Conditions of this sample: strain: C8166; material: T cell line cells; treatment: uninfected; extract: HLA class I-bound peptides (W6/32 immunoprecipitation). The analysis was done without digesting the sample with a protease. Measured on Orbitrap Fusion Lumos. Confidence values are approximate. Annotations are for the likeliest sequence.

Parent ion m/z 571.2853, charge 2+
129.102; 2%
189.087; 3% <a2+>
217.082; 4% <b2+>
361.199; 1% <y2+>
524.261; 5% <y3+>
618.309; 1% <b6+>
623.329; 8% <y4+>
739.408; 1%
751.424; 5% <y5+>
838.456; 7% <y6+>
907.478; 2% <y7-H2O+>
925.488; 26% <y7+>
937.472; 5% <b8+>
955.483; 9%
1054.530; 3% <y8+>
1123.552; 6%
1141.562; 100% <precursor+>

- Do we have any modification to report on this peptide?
  No, none to report.

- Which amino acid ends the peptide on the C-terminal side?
  Tryptophan, written W.

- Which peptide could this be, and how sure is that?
  SESSKVYRW
Reliability: confident, 99%

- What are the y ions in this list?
  y2, y3, y4, y5, y6, y7 and y8.

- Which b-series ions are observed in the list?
  b2, b6 and b8.